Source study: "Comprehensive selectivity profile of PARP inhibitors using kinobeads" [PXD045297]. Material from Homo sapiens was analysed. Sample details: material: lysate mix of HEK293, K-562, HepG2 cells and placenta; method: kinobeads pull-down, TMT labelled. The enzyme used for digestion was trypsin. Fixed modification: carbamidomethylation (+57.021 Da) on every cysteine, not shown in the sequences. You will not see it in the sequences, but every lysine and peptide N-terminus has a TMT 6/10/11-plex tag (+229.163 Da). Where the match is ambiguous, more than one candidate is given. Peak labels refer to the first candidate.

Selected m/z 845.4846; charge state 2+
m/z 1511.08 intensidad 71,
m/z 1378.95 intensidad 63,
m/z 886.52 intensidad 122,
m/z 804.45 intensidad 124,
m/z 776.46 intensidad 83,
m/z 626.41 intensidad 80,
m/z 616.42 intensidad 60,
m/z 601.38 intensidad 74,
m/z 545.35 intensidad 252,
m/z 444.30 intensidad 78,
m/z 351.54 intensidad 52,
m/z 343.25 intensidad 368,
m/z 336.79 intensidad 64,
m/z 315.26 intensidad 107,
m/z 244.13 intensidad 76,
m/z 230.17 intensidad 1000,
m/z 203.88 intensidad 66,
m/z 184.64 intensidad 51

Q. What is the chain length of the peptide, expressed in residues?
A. 11 residues.

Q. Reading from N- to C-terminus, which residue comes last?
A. Glutamine, i.e. Q.

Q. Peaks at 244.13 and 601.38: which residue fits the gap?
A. With a residue mass of 357.26, lysine (K) with a TMT 6/10/11-plex tag matches the gap of 357.25.

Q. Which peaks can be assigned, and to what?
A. 244.13 (y2 +PQ); 601.38 (y3 +K); 886.52 (y6 +PTS); 343.25 (b1 +L); 444.30 (b2 +T); 545.35 (b3 +T); 804.45 (b5 +VC); 626.41 (b4-H2O); 315.26 (a1); 230.17 (tag ion)

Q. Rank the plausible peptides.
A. LTTVCPTSKPQ
Certainty: very high